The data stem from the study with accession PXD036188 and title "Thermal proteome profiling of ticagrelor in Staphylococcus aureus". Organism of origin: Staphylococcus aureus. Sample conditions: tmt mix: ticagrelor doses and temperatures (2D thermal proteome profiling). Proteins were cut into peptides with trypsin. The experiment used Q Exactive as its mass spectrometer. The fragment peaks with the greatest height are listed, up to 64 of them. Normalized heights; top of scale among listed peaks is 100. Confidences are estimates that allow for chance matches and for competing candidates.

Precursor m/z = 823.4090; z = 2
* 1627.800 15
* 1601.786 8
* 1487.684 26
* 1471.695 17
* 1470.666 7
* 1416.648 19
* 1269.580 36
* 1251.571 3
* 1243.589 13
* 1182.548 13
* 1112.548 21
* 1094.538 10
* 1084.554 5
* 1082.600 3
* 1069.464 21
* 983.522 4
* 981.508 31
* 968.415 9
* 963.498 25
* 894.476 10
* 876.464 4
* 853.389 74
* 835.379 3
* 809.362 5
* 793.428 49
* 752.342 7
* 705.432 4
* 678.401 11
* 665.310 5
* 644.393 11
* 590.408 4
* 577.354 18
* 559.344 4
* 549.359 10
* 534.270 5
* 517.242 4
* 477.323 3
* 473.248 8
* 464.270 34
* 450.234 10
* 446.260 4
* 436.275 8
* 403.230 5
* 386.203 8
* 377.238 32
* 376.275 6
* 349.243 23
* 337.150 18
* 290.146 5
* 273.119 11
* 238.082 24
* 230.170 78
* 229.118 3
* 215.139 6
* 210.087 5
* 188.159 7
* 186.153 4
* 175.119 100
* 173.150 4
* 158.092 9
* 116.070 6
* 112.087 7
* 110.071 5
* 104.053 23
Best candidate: (tmt)-FSITDTSMMLDR
Certainty: 99%
Modifications: a TMT 6/10/11-plex tag on the N-terminus | Theoretical neutral mass: 1644.8054 Da | Observed mass: 1644.803 Da
What each peak is: 104.053 = M immonium | 112.087 = R-NH3 immonium | 158.092 = y1-NH3 | 175.119 = y1 | 215.139 = internal IT | 229.118 = internal LD | 230.170 = tag ion | 273.119 = y2-NH3 | 290.146 = y2 | 349.243 = a1 | 377.238 = b1 | 386.203 = y3-NH3 | 403.230 = y3 | 436.275 = a2 | 446.260 = b2-H2O | 464.270 = b2 | 517.242 = y4-NH3 | 534.270 = y4 | 549.359 = a3 | 559.344 = b3-H2O | 577.354 = b3 | 665.310 = y5 | 678.401 = b4 | 752.342 = y6 | 793.428 = b5 | 835.379 = y7-H2O | 853.389 = y7 | 876.464 = b6-H2O | 894.476 = b6 | 963.498 = b7-H2O | 968.415 = y8 | 981.508 = b7 | 1069.464 = y9 | 1084.554 = a8 | 1094.538 = b8-H2O | 1112.548 = b8 | 1182.548 = y10 | 1243.589 = b9 | 1251.571 = y11-H2O | 1269.580 = y11 | 1471.695 = b11